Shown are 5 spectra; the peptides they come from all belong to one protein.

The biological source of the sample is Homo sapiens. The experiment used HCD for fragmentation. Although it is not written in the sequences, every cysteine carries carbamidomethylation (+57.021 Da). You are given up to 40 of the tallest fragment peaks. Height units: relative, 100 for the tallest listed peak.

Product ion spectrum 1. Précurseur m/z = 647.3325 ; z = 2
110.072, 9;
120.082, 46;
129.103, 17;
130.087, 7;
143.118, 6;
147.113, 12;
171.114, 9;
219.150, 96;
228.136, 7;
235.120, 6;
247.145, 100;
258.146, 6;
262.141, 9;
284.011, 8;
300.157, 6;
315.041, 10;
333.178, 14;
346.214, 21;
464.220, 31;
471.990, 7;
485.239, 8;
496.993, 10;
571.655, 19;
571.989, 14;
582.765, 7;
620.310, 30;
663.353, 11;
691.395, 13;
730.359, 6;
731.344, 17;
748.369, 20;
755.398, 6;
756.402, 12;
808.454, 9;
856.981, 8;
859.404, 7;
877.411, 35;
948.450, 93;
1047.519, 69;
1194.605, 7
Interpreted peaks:
y1 +K	147.11
y2 +D	262.14
y3 +A	333.18
y4 +M	464.22
y6 +GV	620.31
y7 +Q	748.37
y8 +E	877.41
y9 +A	948.45
y10 +V	1047.52
b2 +VF	247.15
b3 +V	346.21
y1-H2O	129.10
y1-NH3	130.09
y7-H2O	730.36
y7-NH3	731.34
y8-H2O	859.40
a2	219.15
VA-CO internal	143.12
VA internal	171.11
VAE internal	300.16
immonium F	120.08
Match: VFVAEQGVMADK (0.99)

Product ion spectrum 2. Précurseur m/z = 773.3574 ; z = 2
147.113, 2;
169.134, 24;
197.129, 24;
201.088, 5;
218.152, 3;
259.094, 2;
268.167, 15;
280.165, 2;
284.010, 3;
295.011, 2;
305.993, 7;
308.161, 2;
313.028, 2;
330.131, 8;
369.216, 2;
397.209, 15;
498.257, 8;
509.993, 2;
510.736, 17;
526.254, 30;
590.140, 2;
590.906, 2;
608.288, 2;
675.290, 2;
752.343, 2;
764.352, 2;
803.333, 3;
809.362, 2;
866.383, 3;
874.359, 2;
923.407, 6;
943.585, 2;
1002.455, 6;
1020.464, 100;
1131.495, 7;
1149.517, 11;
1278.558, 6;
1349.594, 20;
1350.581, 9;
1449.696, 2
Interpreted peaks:
y1 +K	147.11
y2 +A	218.15
y6	608.29
y8 +GS	752.34
y9 +G	809.36
y10 +G	866.38
y11 +G	923.41
y12 +P	1020.46
y12^2+	510.74
y13 +E	1149.52
y14 +E	1278.56
y15 +A	1349.59
y15^2+	675.29
b2 +PV	197.13
b3 +A	268.17
b4 +E	397.21
b5 +E	526.25
y12-H2O	1002.46
y13-H2O	1131.50
a2	169.13
a4	369.22
a5	498.26
precursor-H2O^2+	764.35
AE internal	201.09
EE internal	259.09
AEE internal	330.13
Match: PVAEEPGGGGSSSSEAK (0.99)

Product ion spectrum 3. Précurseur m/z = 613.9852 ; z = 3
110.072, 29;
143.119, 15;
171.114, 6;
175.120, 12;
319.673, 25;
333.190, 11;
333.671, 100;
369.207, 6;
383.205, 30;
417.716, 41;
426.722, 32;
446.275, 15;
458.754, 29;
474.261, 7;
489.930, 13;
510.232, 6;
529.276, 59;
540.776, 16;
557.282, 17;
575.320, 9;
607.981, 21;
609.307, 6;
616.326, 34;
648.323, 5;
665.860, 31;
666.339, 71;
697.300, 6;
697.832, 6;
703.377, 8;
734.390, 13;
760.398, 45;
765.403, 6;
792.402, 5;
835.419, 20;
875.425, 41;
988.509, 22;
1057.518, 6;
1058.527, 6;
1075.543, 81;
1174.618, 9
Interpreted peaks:
y1 +R	175.12
y3 +GT	333.19
y4 +L	446.28
y5 +E	575.32
y6 +Q	703.38
y7 +G	760.40
y8 +D	875.43
y9 +L	988.51
y10 +S	1075.54
y11 +V	1174.62
b5	529.28
b6 +H	666.34
b6^2+	333.67
b7 +V	765.40
b7^2+	383.21
b8^2+ +S	426.72
b10^2+ +LD	540.78
b6-H2O	648.32
b8-H2O^2+	417.72
b9-H2O^2+	474.26
precursor-H2O^3+	607.98
GL-CO internal	143.12
GL internal	171.11
immonium H	110.07
Match: RGLSDHVSLDGQELGTR (0.99)

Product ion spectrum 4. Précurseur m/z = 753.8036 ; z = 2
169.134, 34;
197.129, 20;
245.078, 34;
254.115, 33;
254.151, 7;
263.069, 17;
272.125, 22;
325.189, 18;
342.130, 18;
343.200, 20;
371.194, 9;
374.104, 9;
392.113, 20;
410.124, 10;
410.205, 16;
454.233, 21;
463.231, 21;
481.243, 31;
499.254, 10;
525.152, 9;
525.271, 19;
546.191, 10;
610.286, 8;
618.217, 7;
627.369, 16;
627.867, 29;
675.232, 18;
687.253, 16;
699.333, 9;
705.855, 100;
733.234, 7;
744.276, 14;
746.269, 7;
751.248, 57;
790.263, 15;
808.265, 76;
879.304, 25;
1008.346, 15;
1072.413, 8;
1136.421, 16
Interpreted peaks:
y3 +M[Oxidation]ED	410.12
y4 +D	525.15
y6 +PE	751.25
y7 +G	808.27
y8 +A	879.30
y9 +E	1008.35
b3 +SSP	272.13
b4 +V	371.19
b6 +GA	499.25
b8 +EA	699.33
y2-H2O	245.08
y3-H2O	392.11
y6-CH4SO	687.25
y6-H2O	733.23
y7-H2O	790.26
y11-CH4SO	1072.41
b3-H2O	254.12
b5-H2O	410.21
b6-H2O	481.24
b7-H2O	610.29
a4	343.20
PV-CO internal	169.13
PV internal	197.13
PVG internal	254.15
DM[Oxidation] internal	263.07
PVGA internal	325.19
PED internal	342.13
PVGAE internal	454.23
PVGAEA internal	525.27
Match: SSPVGAEAGPEDM[Oxidation]ED (0.99)

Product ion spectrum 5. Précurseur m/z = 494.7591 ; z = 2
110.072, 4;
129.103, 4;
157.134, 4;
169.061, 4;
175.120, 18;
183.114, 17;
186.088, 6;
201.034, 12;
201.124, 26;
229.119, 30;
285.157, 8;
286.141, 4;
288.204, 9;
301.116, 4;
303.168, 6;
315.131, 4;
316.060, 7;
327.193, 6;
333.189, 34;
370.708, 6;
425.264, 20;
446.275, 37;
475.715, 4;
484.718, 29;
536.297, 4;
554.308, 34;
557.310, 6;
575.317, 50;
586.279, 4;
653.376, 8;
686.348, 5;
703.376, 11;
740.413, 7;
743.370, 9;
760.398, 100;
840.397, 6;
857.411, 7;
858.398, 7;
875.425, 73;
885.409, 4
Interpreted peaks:
y1 +R	175.12
y3 +GT	333.19
y4 +L	446.28
y5 +E	575.32
y6 +Q	703.38
y7 +G	760.40
y8 +D	875.43
b2 +LD	229.12
b3 +G	286.14
y5-H2O	557.31
y6-NH3	686.35
y7-NH3	743.37
y8-H2O	857.41
y8-NH3	858.40
a2	201.12
GQ internal	186.09
DGQ internal	301.12
GQE internal	315.13
Match: LDGQELGTR (0.99)

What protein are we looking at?
SH3 domain-binding protein 5-like (SH3BP5L, Q7L8J4).

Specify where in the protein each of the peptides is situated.
PVAEEPGGGGSSSSEAK (31-47), VFVAEQGVMADK (151-162), SSPVGAEAGPEDMED (289-303), RGLSDHVSLDGQELGTR (355-371), LDGQELGTR (363-371).

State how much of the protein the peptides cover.
The covered part amounts to 61 of 393 residues (16%).